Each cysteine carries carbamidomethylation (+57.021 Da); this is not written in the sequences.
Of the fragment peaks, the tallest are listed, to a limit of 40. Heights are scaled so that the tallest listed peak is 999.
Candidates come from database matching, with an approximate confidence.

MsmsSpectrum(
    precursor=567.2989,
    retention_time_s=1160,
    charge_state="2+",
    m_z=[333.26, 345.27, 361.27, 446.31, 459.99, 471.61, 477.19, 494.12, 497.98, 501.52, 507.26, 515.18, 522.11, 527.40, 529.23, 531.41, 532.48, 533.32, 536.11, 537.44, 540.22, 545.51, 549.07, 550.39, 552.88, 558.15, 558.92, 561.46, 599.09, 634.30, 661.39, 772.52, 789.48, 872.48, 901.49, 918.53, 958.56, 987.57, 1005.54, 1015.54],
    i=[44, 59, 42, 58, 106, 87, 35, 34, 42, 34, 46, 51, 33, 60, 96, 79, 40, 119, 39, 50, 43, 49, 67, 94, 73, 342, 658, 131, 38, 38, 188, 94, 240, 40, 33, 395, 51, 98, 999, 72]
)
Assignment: KSEQQSLASR
Chance of being right: 99%
Competing matches: none found
Molecular formula: C45H80N16O18; Calculated monoisotopic mass: 1132.5836 Da; Precursor mass error: -0.4 ppm; Explained intensity: 57%; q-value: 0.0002; Neutral mass: 1132.583 Da; Residues whose order the peaks leave open: S9-R10
Labelled peaks: 333.26 (y3), 345.27 (b3), 446.31 (y4), 459.99 (y8++), 533.32 (y5), 558.15 (p-H2O++), 661.39 (y6), 772.52 (y7-NH3), 789.48 (y7), 872.48 (b8), 901.49 (y8-NH3), 918.53 (y8), 987.57 (y9-H2O), 1005.54 (y9)

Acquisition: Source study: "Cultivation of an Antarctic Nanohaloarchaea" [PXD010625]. The sample: run type: fraction series; organism: Candidatus Nanohaloarchaeum antarcticus with Halorubrum lacusprofundi (enrichment co-culture); material: cells (whole cell protein extract); extract: SDS-PAGE gel slice, in-gel trypsin digest; fraction: gel slice 52-95 kDa. The enzyme used for digestion was trypsin. Measured on Orbitrap Fusion Lumos. Fragment tolerance: 0.5 m/z.